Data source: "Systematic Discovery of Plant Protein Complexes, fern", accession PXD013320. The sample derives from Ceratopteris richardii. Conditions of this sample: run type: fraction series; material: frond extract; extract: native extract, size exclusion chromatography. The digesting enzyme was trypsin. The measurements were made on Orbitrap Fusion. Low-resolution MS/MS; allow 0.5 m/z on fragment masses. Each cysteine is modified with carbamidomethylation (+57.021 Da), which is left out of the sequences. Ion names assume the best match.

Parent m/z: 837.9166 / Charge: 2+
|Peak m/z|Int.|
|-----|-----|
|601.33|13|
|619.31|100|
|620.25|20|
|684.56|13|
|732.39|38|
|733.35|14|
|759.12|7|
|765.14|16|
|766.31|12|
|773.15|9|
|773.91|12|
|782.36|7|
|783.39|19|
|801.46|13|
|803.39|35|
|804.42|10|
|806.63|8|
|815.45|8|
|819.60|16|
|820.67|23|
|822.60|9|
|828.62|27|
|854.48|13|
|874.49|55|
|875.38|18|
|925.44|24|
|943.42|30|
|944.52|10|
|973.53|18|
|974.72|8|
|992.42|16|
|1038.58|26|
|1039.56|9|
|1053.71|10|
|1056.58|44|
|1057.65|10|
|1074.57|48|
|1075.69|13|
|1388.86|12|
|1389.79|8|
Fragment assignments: 619.31 y5, 732.39 y6 +L, 803.39 y7 +A, 874.49 y8 +A, 973.53 y9 +V, 1074.57 y10 +T, 601.33 b6, 801.46 b8 +TV, 943.42 b10 +AA, 1056.58 b11 +L, 783.39 b8-H2O, 854.48 b9-H2O, 925.44 b10-H2O, 1038.58 b11-H2O, 620.25 y5 isotope, 733.35 y6 isotope, 804.42 y7 isotope, 875.38 y8 isotope, 944.52 b10 isotope, 974.72 y9 isotope, 1039.56 b11-H2O isotope, 1057.65 b11 isotope, 1075.69 y10 isotope
Best match: ETAADITVAALPMDEK
Probability: 90%
Competing matches: none
Mods: none; Formula: C71H119N17O27S; Monoisotopic mass: 1673.8182 Da; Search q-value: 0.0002; Protein match: Glucose-1-phosphate adenylyltransferase (KP509_23G080200, A0A8T2S420); Protein positions: 243-258; Taxon: Ceratopteris richardii; Order taken from the database: E1-I6, P12-K16